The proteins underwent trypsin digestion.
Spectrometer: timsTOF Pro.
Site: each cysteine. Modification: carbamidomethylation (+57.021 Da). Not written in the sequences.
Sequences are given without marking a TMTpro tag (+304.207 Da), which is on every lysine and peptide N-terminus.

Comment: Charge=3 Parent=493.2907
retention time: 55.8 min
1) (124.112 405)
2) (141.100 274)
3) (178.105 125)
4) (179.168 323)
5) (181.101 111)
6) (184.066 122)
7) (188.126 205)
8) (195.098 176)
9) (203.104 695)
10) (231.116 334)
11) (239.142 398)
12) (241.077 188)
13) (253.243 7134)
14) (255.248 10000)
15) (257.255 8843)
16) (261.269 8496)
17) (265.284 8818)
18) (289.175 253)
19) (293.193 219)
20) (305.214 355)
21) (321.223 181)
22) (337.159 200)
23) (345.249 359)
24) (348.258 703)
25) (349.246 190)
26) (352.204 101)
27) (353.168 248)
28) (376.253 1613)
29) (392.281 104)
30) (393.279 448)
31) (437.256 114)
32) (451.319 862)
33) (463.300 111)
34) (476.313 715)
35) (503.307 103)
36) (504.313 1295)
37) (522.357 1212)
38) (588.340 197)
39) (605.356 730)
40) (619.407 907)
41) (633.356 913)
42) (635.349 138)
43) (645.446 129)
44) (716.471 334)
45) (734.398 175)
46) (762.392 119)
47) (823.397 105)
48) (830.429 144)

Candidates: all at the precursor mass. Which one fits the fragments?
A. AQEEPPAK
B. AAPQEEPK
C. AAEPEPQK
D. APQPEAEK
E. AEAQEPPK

Best fit: A
The b and y ion matches total 8 for A, 2 for B, 2 for C, 2 for D and 2 for E.

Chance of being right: 99%
Ion assignments: 305.214 [whole tag]; 348.258 [a_1]; 376.253 [b_1]; 451.319 [y_1]; 476.313 [a_2]; 504.313 [b_2]; 522.357 [y_2]; 605.356 [a_3]; 619.407 [y_3]; 633.356 [b_3]; 716.471 [y_4]; 734.398 [a_4]; 762.392 [b_4]